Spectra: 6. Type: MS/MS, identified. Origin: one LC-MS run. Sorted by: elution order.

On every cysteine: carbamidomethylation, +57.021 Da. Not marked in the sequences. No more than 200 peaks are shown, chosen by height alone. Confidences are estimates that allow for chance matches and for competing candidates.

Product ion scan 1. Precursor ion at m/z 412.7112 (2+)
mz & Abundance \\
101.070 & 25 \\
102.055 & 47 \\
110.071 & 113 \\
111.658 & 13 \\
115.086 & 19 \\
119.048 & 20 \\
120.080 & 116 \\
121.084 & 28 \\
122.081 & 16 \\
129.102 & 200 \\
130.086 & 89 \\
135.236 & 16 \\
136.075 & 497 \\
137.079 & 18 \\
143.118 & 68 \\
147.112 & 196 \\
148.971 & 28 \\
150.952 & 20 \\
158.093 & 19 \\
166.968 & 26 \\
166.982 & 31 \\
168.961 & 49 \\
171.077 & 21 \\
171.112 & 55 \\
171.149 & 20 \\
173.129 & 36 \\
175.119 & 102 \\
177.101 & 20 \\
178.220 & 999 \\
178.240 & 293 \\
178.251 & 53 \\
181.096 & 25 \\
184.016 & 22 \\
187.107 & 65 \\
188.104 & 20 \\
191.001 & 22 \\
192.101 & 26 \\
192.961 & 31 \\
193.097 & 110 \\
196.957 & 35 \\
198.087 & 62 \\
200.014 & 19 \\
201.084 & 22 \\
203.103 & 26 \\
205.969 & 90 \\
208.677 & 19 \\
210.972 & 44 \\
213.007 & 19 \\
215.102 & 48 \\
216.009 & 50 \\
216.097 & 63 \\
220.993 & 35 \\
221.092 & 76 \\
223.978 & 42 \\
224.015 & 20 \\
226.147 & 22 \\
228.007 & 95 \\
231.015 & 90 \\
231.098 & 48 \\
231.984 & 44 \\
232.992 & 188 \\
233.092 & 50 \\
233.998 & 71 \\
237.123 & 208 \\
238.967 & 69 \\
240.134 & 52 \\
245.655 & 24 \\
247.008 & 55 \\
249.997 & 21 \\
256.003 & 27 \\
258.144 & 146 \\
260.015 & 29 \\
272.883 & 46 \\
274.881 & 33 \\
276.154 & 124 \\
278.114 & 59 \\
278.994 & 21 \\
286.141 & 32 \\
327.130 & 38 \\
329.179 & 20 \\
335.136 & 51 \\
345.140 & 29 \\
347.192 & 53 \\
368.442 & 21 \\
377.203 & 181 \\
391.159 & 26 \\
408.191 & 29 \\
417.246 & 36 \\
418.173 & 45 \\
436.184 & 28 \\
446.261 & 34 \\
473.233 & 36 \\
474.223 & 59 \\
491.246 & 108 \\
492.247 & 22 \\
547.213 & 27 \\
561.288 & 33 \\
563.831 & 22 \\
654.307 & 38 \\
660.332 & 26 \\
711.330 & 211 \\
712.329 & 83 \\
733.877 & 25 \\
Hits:
1) LGYNTEK	firm, 99%
Molecular formula: C36H57N9O13
Bond coverage: 6 of 6
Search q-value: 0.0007
Precursor neutral mass: 823.408 Da
Order not fixed by the main ion series: none
Ion assignments:
- 102.055: E immonium
- 129.102: y(1)-H2O
- 130.086: y(1)-NH3
- 136.075: Y immonium
- 137.079: Y immonium M+1
- 143.118: a(2)
- 147.112: y(1)
- 171.112: b(2)
- 237.123: y(4)-H2O²⁺
- 258.144: y(2)-H2O
- 276.154: y(2)
- 327.130: internal NTE-H2O
- 335.136: internal GYN
- 345.140: internal NTE
- 377.203: y(3)
- 436.184: internal GYNT
- 473.233: y(4)-H2O
- 474.223: y(4)-NH3
- 491.246: y(4)
- 492.247: y(4) M+1
- 654.307: y(5)
- 711.330: y(6)
- 712.329: y(6) M+1

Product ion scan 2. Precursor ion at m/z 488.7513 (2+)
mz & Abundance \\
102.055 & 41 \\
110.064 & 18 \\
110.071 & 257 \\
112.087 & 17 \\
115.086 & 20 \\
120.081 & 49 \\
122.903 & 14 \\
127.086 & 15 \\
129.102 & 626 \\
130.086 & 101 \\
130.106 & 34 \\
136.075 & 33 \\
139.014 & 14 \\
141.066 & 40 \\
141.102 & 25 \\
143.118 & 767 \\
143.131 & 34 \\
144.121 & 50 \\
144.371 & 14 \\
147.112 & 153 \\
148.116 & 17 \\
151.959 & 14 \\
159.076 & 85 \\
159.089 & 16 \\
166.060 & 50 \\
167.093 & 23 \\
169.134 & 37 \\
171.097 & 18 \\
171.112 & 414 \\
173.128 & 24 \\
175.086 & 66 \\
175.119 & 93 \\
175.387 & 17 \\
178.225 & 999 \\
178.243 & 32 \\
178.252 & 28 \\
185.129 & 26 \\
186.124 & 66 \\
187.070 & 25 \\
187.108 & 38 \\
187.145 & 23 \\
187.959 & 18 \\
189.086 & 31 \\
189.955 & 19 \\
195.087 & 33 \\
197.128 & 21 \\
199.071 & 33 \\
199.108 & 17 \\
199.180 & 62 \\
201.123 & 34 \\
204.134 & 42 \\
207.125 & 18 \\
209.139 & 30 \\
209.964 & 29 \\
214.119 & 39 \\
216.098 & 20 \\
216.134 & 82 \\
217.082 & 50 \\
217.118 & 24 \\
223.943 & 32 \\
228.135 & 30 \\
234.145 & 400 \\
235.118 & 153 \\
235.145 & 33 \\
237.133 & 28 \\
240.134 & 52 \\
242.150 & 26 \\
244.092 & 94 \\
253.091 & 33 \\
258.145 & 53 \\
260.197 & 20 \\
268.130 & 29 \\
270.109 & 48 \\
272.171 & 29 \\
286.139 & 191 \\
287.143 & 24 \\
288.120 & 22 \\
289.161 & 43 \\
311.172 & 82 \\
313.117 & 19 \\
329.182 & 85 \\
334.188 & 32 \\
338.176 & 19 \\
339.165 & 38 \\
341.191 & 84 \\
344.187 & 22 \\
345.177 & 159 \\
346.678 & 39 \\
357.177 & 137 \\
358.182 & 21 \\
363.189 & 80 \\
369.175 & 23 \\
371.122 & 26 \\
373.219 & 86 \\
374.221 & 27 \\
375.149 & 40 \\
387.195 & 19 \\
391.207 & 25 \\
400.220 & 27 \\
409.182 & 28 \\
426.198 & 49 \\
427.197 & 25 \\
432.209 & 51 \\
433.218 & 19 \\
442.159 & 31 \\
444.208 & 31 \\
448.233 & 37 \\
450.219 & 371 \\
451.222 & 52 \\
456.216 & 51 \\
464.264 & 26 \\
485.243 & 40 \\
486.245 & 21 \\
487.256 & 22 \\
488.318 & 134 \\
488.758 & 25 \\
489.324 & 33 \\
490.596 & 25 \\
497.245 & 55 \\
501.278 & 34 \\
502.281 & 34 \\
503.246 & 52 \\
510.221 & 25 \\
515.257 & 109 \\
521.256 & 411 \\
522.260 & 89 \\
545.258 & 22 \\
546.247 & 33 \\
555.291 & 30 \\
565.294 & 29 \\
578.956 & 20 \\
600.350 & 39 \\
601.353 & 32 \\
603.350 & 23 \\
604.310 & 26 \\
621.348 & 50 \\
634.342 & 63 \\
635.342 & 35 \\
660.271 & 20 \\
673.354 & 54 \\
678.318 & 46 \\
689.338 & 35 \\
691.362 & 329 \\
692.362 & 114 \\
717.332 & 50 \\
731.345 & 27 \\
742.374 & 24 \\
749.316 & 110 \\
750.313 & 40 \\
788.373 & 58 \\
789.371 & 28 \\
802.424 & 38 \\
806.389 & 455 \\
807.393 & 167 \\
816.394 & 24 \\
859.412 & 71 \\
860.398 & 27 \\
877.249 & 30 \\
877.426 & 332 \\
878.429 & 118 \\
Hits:
1) VADGLASESK	firm, 99%
Molecular formula: C40H69N11O17
Bond coverage: 9 of 9
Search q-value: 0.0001
Precursor neutral mass: 975.488 Da
Order not fixed by the main ion series: none
Ion assignments:
- 102.055: E immonium
- 129.102: y(1)-H2O
- 130.086: y(1)-NH3
- 130.106: y(1)-H2O M+1
- 141.066: internal AS-H2O
- 143.118: a(2)
- 144.121: a(2) M+1
- 147.112: y(1)
- 148.116: y(1) M+1
- 159.076: internal AS
- 171.112: b(2)
- 185.129: internal LA
- 187.070: internal AD
- 189.086: internal SE-CO
- 199.071: internal SE-H2O
- 216.134: y(2)-H2O
- 217.082: internal SE
- 217.118: y(2)-NH3
- 234.145: y(2)
- 235.145: y(2) M+1
- 242.150: internal GLA
- 244.092: internal ADG
- 258.145: a(3)
- 268.130: b(3)-H2O
- 270.109: internal ASE-H2O
- 286.139: b(3)
- 287.143: b(3) M+1
- 288.120: internal ASE
- 329.182: internal GLAS
- 345.177: y(3)-H2O
- 357.177: internal ADGL
- 358.182: internal ADGL M+1
- 363.189: y(3)
- 375.149: internal ASES
- 432.209: y(4)-H2O
- 450.219: y(4)
- 451.222: y(4) M+1
- 503.246: y(5)-H2O
- 521.256: y(5)
- 522.260: y(5) M+1
- 634.342: y(6)
- 635.342: y(6) M+1
- 673.354: y(7)-H2O
- 691.362: y(7)
- 692.362: y(7) M+1
- 788.373: y(8)-H2O
- 789.371: y(8)-H2O M+1
- 806.389: y(8)
- 807.393: y(8) M+1
- 859.412: y(9)-H2O
- 860.398: y(9)-NH3
- 877.426: y(9)
- 878.429: y(9) M+1

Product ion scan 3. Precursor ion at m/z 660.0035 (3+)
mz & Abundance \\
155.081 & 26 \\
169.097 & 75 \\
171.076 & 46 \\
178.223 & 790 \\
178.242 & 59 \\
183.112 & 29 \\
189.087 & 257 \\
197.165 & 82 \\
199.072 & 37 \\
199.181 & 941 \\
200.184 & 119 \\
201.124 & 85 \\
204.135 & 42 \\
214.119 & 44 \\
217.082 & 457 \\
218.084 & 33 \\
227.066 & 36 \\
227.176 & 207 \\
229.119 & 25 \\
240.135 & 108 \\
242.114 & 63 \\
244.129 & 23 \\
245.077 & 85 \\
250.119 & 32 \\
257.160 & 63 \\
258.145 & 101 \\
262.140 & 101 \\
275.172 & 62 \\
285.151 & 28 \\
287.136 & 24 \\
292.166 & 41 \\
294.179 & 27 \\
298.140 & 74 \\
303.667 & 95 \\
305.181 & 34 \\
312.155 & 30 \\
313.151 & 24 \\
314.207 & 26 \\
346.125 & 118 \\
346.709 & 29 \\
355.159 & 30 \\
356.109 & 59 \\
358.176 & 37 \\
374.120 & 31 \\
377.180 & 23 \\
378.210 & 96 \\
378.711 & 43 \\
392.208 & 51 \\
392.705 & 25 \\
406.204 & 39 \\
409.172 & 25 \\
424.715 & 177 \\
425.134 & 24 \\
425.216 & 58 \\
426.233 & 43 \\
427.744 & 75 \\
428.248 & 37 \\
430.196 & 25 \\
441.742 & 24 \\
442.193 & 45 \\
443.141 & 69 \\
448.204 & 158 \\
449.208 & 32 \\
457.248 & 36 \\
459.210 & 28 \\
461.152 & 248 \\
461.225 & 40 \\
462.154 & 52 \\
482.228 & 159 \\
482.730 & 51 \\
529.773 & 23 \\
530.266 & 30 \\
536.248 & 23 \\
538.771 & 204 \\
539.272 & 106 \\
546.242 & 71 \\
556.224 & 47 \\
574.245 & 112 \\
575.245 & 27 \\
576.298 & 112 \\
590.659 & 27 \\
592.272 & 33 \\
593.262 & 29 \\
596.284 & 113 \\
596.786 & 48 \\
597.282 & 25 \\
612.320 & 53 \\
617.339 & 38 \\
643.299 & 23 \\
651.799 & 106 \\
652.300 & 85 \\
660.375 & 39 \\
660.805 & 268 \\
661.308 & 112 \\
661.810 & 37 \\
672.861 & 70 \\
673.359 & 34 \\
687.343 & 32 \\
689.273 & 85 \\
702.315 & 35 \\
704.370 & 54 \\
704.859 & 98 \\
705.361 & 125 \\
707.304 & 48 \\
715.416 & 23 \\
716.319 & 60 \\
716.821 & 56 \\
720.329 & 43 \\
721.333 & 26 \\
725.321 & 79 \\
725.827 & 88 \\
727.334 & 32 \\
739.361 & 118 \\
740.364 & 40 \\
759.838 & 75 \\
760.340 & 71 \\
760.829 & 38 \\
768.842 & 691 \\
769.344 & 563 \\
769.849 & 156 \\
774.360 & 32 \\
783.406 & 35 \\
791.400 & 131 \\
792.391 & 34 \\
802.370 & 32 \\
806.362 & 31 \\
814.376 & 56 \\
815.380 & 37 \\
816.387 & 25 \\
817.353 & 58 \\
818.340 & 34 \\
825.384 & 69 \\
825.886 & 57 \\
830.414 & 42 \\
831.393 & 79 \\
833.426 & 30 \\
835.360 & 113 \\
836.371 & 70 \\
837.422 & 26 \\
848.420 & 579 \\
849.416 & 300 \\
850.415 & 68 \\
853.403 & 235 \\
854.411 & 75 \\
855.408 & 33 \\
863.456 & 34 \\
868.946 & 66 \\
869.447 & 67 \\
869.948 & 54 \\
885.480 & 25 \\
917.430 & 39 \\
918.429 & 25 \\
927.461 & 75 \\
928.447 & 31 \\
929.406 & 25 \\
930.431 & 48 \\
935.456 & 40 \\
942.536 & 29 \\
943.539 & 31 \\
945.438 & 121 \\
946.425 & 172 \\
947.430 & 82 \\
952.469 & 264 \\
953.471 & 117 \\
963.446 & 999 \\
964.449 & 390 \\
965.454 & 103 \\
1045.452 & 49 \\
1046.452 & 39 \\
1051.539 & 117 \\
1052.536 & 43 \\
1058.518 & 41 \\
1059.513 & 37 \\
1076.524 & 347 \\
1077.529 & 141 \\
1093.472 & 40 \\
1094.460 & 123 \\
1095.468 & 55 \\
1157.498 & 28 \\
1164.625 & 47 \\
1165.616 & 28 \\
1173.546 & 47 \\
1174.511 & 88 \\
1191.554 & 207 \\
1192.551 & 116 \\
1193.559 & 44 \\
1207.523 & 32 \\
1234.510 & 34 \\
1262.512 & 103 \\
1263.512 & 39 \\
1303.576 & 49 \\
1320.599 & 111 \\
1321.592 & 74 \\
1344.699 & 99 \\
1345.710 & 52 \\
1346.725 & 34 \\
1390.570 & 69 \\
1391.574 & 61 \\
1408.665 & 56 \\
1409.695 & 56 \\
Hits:
1) SGPAEKPM(ox)IVVNYKGEDK	good, 90%
Molecular formula: C86H140N22O29S
Bond coverage: 12 of 17
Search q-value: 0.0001
Precursor neutral mass: 1976.989 Da
Order not fixed by the main ion series: S1-P3, P7-M8, G15-E16, D17-K18
Ion assignments:
- 214.119: a(3)
- 242.114: b(3)
- 244.129: y(2)-H2O
- 262.140: y(2)
- 313.151: b(4)
- 430.196: y(4)-H2O
- 442.193: b(5)
- 448.204: y(4)
- 449.208: y(4) M+1
- 576.298: y(5)
- 672.861: y(12)-CH4SO²⁺
- 673.359: y(12)-CH4SO²⁺ M+1
- 704.859: y(12)²⁺
- 705.361: y(12)²⁺ M+1
- 739.361: y(6)
- 740.364: y(6) M+1
- 814.376: b(8)
- 815.380: b(8) M+1
- 816.387: b(8) M+2
- 833.426: y(14)²⁺
- 853.403: y(7)
- 854.411: y(7) M+1
- 855.408: y(7) M+2
- 863.456: b(9)-CH4SO
- 868.946: y(15)²⁺
- 869.447: y(15)²⁺ M+1
- 869.948: y(15)²⁺ M+2
- 927.461: b(9)
- 935.456: y(8)-NH3
- 952.469: y(8)
- 953.471: y(8) M+1
- 1051.539: y(9)
- 1052.536: y(9) M+1
- 1164.625: y(10)

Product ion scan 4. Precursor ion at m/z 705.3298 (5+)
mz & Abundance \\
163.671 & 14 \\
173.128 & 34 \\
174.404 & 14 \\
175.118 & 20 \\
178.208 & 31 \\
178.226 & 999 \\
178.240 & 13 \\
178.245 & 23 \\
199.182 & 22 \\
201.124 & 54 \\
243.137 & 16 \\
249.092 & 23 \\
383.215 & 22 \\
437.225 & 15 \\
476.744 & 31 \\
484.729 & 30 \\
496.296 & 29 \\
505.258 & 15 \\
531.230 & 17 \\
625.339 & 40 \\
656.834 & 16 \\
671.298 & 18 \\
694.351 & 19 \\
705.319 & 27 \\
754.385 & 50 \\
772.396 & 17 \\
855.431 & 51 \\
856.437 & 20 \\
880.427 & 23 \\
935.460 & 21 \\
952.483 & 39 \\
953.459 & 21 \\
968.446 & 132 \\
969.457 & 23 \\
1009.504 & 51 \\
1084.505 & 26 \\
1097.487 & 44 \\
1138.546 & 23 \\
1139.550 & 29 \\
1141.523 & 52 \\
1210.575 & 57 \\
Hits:
1) M(ox)ESQNQPSHENPIVHEIPSDVEGPTEELAHR	good, 90%
Molecular formula: C147H228N44O55S
Bond coverage: 9 of 30
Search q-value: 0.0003
Precursor neutral mass: 3521.613 Da
Order not fixed by the main ion series: M1-V21, A29-H30
Ion assignments:
- 175.118: y(1)
- 249.092: a(2)
- 383.215: y(3)
- 476.744: y(8)²⁺
- 496.296: y(4)
- 505.258: y(9)²⁺
- 625.339: y(5)
- 754.385: y(6)
- 855.431: y(7)
- 856.437: y(7) M+1
- 935.460: y(8)-NH3
- 952.483: y(8)
- 1009.504: y(9)
- 1138.546: y(10)
- 1139.550: y(10) M+1

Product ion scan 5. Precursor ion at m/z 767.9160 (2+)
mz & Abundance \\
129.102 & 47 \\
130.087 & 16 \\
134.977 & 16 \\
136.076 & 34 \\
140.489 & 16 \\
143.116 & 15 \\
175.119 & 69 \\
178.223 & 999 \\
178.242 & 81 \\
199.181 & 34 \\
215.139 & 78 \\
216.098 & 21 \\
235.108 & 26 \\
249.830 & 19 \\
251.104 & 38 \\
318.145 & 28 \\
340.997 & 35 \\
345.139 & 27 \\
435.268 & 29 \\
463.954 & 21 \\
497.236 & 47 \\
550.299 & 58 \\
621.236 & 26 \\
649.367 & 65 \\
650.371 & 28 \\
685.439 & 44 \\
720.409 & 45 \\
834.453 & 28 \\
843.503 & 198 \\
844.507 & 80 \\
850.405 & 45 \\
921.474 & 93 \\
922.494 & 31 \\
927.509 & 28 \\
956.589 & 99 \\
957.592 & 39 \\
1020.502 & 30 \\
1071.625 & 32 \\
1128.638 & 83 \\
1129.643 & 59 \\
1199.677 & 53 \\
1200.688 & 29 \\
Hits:
1) FSTAGDIGTANIVLR	firm, 99%
Molecular formula: C67H111N19O22
Bond coverage: 8 of 14
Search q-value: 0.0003
Precursor neutral mass: 1533.817 Da
Order not fixed by the main ion series: F1-S2, G8-T9, A10-L14
Ion assignments:
- 175.119: y(1)
- 235.108: b(2)
- 318.145: b(3)-H2O
- 345.139: internal TAGD
- 685.439: y(6)
- 843.503: y(8)
- 844.507: y(8) M+1
- 850.405: b(9)
- 956.589: y(9)
- 957.592: y(9) M+1
- 1071.625: y(10)
- 1128.638: y(11)
- 1129.643: y(11) M+1
- 1199.677: y(12)
- 1200.688: y(12) M+1

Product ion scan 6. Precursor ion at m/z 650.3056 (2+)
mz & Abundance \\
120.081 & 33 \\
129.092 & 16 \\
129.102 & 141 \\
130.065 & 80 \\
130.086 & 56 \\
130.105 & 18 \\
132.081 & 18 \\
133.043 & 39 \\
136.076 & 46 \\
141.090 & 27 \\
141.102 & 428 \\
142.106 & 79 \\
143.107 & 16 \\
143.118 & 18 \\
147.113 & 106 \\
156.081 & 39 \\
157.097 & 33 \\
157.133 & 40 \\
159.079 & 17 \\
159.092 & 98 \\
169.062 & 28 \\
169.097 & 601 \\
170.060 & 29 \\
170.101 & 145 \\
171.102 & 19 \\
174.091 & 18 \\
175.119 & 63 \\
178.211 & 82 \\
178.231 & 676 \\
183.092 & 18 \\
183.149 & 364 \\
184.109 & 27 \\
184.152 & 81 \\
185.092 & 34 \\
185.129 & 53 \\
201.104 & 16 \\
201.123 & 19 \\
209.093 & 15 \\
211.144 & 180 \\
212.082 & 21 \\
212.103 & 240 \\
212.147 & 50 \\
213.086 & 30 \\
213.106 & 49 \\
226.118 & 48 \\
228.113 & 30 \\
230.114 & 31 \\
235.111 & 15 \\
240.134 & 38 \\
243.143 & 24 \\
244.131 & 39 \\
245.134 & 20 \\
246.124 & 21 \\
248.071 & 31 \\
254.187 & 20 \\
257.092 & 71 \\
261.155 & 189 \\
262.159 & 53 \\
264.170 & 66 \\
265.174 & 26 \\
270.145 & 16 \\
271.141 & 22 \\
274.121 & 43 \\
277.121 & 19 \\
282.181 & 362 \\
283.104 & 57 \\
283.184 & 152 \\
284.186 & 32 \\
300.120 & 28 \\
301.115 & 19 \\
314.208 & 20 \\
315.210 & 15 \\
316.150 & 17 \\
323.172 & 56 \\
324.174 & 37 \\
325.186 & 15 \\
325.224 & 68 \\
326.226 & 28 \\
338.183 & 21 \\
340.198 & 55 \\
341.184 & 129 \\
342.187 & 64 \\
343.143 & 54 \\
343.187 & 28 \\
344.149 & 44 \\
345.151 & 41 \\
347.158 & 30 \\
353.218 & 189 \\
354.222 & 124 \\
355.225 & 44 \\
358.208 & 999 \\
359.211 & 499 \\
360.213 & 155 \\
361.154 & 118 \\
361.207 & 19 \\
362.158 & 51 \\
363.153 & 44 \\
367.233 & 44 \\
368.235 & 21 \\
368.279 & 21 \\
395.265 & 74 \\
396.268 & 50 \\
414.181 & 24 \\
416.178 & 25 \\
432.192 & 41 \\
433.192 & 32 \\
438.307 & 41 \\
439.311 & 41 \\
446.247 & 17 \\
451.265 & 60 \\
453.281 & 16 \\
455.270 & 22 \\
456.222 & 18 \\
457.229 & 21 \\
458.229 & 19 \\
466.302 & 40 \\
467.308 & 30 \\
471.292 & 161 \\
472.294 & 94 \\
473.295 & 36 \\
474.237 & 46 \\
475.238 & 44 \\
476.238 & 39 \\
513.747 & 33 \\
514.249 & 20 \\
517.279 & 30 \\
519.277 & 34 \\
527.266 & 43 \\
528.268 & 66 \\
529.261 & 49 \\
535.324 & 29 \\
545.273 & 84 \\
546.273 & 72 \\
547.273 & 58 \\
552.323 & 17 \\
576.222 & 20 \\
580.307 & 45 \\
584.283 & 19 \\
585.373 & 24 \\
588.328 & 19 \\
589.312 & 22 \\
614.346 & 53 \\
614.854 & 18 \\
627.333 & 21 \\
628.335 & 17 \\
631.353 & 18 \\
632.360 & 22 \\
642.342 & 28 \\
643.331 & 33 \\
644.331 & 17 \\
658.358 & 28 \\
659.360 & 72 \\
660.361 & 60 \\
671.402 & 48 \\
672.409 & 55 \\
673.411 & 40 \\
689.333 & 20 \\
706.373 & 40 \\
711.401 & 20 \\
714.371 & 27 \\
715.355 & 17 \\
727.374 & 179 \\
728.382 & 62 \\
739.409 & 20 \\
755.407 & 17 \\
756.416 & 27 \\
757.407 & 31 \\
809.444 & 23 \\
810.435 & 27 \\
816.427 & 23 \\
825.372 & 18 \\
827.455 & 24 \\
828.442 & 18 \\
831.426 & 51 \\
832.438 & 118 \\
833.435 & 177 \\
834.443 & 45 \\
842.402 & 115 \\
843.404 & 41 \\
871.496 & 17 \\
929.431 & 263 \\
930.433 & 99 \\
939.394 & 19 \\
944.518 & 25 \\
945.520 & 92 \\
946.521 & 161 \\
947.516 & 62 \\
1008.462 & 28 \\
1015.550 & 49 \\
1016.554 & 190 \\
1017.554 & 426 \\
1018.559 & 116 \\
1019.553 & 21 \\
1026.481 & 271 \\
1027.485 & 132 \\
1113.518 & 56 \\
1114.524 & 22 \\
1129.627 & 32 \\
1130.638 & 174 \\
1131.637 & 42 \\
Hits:
1) WSPSDFELYR	good, 90%
Molecular formula: C61H82N14O18
Bond coverage: 9 of 9
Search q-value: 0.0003
Precursor neutral mass: 1298.597 Da
Order not fixed by the main ion series: none
Ion assignments:
- 120.081: F immonium
- 136.076: Y immonium
- 159.092: W immonium
- 175.119: y(1)
- 246.124: a(2)
- 274.121: b(2)
- 338.183: y(2)
- 451.265: y(3)
- 513.747: y(8)²⁺
- 514.249: y(8)²⁺ M+1
- 580.307: y(4)
- 727.374: y(5)
- 728.382: y(5) M+1
- 825.372: y(6)-NH3
- 842.402: y(6)
- 843.404: y(6) M+1
- 929.431: y(7)
- 930.433: y(7) M+1
- 1026.481: y(8)
- 1027.485: y(8) M+1
- 1113.518: y(9)
- 1114.524: y(9) M+1
Likely also present: APIALCSLLPNK (2+, m/z 648.87): y(1) 147.113, b(2) 169.097, y(2) 261.155, b(3) 282.181, b(4) 353.218, y(3) 358.208, b(5) 466.302, y(4) 471.292, y(6) 671.402, y(8) 944.518

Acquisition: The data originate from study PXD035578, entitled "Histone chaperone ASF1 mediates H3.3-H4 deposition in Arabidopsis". Source organism: Arabidopsis thaliana. Recorded for this sample: strain: Col-0; method: IP-MS, 140 min gradient, Orbitrap. Protein digestion was performed with trypsin. Ion dissociation was performed by HCD.